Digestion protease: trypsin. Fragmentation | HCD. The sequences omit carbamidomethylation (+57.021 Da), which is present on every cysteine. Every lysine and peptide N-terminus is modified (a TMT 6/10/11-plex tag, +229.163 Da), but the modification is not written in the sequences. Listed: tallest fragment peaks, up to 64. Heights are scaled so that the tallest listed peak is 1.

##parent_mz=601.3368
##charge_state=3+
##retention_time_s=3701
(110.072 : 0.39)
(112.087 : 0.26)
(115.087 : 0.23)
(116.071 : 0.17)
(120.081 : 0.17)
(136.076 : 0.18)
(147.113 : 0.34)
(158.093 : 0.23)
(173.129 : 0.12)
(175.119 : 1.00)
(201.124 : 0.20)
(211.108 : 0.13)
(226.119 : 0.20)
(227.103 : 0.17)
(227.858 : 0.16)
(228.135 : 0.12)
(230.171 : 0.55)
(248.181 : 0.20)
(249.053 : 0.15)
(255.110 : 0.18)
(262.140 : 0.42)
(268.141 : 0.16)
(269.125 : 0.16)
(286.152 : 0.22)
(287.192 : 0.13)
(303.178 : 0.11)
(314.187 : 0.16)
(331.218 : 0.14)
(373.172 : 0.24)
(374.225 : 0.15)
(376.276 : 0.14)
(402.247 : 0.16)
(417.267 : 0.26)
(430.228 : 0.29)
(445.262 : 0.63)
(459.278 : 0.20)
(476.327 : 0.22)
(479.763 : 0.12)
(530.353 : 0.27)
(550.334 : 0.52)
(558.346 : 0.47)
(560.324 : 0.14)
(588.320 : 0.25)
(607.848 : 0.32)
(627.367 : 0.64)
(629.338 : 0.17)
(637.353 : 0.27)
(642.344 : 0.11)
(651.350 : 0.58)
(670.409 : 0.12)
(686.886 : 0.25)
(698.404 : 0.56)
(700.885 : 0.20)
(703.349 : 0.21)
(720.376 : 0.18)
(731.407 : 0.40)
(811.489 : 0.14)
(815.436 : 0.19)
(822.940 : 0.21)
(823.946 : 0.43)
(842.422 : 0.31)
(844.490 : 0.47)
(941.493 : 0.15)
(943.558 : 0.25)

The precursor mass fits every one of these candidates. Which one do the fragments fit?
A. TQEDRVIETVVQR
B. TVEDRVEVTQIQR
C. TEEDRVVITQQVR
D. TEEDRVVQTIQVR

Answer: A
Counting the matched b and y ions gives 16 for A, 3 for B, 4 for C and 4 for D.

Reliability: high
Peak assignments: 175.119 y(1) | 303.178 y(2) | 402.247 y(3) | 731.407 y(6) | 844.490 y(7) | 943.558 y(8) | 550.334 y(9)(2+) | 607.848 y(10)(2+) | 331.218 b(1) | 459.278 b(2) | 588.320 b(3) | 703.349 b(4) | 430.228 b(5)(2+) | 479.763 b(6)(2+) | 651.350 b(9)(2+) | 700.885 b(10)(2+) | 158.093 y(1)-NH3 | 286.152 y(2)-NH3 | 842.422 b(5)-NH3 | 941.493 b(6)-NH3 | 642.344 b(9)-H2O(2+) | 560.324 a(3) | 112.087 imm(R-NH3) | 230.171 cleaved tag